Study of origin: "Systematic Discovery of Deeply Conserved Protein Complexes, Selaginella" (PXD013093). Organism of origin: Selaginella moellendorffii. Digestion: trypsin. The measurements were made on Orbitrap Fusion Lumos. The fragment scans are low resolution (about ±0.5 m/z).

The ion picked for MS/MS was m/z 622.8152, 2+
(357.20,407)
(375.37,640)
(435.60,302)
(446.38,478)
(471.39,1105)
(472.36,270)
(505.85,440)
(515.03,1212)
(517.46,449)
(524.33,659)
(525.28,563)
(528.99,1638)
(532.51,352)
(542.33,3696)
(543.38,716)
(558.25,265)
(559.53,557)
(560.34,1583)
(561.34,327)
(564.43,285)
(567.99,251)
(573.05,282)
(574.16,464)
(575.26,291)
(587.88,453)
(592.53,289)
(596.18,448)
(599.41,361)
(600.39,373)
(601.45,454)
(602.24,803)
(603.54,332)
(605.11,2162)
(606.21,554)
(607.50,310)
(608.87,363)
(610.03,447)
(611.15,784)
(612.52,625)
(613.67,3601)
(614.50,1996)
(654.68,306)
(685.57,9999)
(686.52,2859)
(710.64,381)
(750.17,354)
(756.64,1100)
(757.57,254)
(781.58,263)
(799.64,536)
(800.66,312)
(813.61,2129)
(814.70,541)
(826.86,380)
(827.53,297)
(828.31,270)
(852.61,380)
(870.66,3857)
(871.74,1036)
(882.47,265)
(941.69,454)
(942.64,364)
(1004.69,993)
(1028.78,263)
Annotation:
| m/z | ion |
|---|---|
| 446.38 | y4+ |
| 517.46 | y5+ |
| 685.57 | y7+ |
| 756.64 | y8+ |
| 813.61 | y9+ |
| 870.66 | y10+ |
| 941.69 | y11+ |
| 1028.78 | y12+ |
| 515.03 | y12++ |
| 560.34 | b7+ |
| 799.64 | b10+ |
| 357.20 | b4-H2O+ |
| 471.39 | b6-H2O+ |
| 542.33 | b7-H2O+ |
| 781.58 | b10-H2O+ |
| 613.67 | prec-H2O++ |
| 543.38 | b7-H2O+ isotope |
| 561.34 | b7+ isotope |
| 686.52 | y7+ isotope |
| 757.57 | y8+ isotope |
| 800.66 | b10+ isotope |
| 814.70 | y9+ isotope |
| 871.74 | y10+ isotope |
Proposed peptide: ESSAGGAPAAASLR 0.99
Calculated monoisotopic mass: 1243.6157 Da
Explained intensity: 63%
Bonds covered: 8 of 13
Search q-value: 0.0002
Measured neutral mass: 1243.616 Da
Order taken from the database: E1-S2, P8-A9, A11-R14